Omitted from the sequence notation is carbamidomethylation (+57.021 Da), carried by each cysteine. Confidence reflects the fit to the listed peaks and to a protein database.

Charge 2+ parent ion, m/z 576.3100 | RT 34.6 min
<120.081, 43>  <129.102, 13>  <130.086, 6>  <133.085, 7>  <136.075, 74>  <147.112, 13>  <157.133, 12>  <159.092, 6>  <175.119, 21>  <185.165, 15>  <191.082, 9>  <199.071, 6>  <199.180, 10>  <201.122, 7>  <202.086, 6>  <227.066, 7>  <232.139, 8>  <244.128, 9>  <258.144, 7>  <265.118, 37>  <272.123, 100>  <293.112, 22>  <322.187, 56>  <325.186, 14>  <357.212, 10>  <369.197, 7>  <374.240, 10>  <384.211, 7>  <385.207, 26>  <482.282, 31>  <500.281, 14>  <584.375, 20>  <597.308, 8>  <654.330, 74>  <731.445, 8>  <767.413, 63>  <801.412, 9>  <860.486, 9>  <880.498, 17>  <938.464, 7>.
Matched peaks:
y1 +R	175.12
y2 +G	232.14
y3 +H	369.20
y4 +I	482.28
y5 +D	597.31
y6 +G	654.33
y7 +I	767.41
y7++	384.21
y8 +L	880.50
b2 +[Carbamyl]-DL	272.12
b3 +L	385.21
a2	244.13
a3	357.21
Leading candidate: [Carbamyl]-DLLIGDIHGR (secure)
Elemental formula: C49H82N16O16; Monoisotopic mass: 1150.6095 Da; Mass error: -3.5 ppm; Matched intensity: 46%; Bond coverage: 8 of 9; Precursor neutral mass: 1150.605 Da; Order not fixed by the main ion series: D1-L2
Probable second peptide in the scan: YEEFPINLK (2+), giving y1 147.11, b2 293.11, y3 374.24, y5 584.38, y6 731.45, y7 860.49

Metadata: Origin (species): Homo sapiens. The sample: material: urine; clinical group: healthy; extract: protein fraction (ultrafiltration retentate, digested); fraction: fraction 3-5; method: LC-MS/MS, Q Exactive. Fragmentation used: HCD.